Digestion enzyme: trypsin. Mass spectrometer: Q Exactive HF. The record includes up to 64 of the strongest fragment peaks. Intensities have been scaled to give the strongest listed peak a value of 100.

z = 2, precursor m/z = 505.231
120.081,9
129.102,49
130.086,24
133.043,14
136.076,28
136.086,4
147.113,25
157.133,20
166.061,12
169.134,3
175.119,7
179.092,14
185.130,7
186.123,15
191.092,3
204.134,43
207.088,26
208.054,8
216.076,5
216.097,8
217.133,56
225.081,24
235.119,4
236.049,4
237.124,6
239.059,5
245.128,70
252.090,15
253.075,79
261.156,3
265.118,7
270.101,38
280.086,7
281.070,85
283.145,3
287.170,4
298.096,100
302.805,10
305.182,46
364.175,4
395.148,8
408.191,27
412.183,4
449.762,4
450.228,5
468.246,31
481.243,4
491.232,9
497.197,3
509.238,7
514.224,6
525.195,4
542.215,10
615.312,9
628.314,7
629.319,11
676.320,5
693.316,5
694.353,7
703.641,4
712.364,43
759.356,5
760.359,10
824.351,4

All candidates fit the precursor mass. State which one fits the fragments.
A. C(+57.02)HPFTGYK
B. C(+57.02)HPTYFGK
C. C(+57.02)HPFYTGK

Select C (C(+57.02)HPFYTGK).

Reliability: near certain, 99%
Peak identities: [(120.081, "imm. F"), (129.102, "y1-18"), (130.086, "y1-17"), (133.043, "a1"), (136.076, "imm. Y"), (147.113, "y1"), (186.123, "y2-18"), (204.134, "y2"), (217.133, "int PF-28"), (235.119, "int HP"), (237.124, "int YT-28"), (245.128, "int PF"), (265.118, "int YT"), (270.101, "a2"), (280.086, "b2-18"), (287.170, "y3-18"), (298.096, "b2"), (305.182, "y3"), (395.148, "b3"), (408.191, "int PFY"), (412.183, "int FYT"), (468.246, "y4"), (509.238, "int PFYT"), (514.224, "a4"), (542.215, "b4"), (615.312, "y5"), (694.353, "y6-18"), (712.364, "y6")]